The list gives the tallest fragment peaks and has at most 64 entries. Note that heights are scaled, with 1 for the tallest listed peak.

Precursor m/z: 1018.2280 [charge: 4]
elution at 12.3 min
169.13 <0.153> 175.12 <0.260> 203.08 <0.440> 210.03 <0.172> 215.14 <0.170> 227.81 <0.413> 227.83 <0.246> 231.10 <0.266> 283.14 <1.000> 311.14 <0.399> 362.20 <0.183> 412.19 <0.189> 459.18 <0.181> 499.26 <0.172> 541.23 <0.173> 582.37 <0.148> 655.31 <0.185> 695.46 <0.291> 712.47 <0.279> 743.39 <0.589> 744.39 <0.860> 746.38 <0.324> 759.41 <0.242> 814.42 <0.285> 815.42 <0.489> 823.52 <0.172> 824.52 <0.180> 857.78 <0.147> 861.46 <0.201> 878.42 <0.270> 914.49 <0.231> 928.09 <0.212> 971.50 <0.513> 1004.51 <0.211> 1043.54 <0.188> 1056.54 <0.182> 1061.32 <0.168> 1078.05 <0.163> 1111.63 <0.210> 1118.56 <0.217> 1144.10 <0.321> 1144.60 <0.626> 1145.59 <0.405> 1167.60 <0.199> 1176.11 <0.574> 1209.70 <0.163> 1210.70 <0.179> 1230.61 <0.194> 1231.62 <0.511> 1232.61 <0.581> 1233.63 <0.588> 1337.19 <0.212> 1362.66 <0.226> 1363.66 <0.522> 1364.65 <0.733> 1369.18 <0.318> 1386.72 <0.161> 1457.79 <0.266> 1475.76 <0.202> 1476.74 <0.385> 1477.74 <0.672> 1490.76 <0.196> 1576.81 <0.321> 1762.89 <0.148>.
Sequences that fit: {"FYTEEGNFDMVGNNTPVFFVRDPM[Oxidation]KFPDFIHSQK": "probable, 90%"}
Mods: oxidation on M24; Molecular formula: C187H265N45O54S2; Precursor error: +0.3 ppm; Backbone bonds with an ion: 13 of 33; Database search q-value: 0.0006; Stretches of unproven order: F1-Y2, E5-V11, G12-T15, P16-V17, F19-D22, P23-K25, P27-D28, F29-I30, S32-K34
Fragment assignments:
169.13 <0.153> [?] 175.12 <0.260> [?] 203.08 <0.440> [?] 210.03 <0.172> [?] 215.14 <0.170> [?] 227.81 <0.413> [?] 227.83 <0.246> [?] 231.10 <0.266> [?] 283.14 <1.000> [a2+] 311.14 <0.399> [b2+] 362.20 <0.183> [y3+] 412.19 <0.189> [b3+] 459.18 <0.181> [?] 499.26 <0.172> [y4+] 541.23 <0.173> [b4+] 582.37 <0.148> [?] 655.31 <0.185> [?] 695.46 <0.291> [?] 712.47 <0.279> [?] 743.39 <0.589> [?] 744.39 <0.860> [?] 746.38 <0.324> [?] 759.41 <0.242> [y6+] 814.42 <0.285> [?] 815.42 <0.489> [?] 823.52 <0.172> [?] 824.52 <0.180> [?] 857.78 <0.147> [?] 861.46 <0.201> [?] 878.42 <0.270> [?] 914.49 <0.231> [?] 928.09 <0.212> [?] 971.50 <0.513> [y8+] 1004.51 <0.211> [y16++] 1043.54 <0.188> [?] 1056.54 <0.182> [?] 1061.32 <0.168> [?] 1078.05 <0.163> [y17++] 1111.63 <0.210> [?] 1118.56 <0.217> [y9+] 1144.10 <0.321> [y19-CH4SO++] 1144.60 <0.626> [y19-CH4SO++ M+1] 1145.59 <0.405> [?] 1167.60 <0.199> [y19-NH3++] 1176.11 <0.574> [y19++] 1209.70 <0.163> [?] 1210.70 <0.179> [?] 1230.61 <0.194> [?] 1231.62 <0.511> [?] 1232.61 <0.581> [?] 1233.63 <0.588> [?] 1337.19 <0.212> [y23-CH4SO++] 1362.66 <0.226> [?] 1363.66 <0.522> [?] 1364.65 <0.733> [?] 1369.18 <0.318> [y23++] 1386.72 <0.161> [?] 1457.79 <0.266> [?] 1475.76 <0.202> [?] 1476.74 <0.385> [?] 1477.74 <0.672> [?] 1490.76 <0.196> [y12+] 1576.81 <0.321> [?] 1762.89 <0.148> [?].

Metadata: Digestion was done with trypsin. The spectra were recorded on Orbitrap Exploris 240.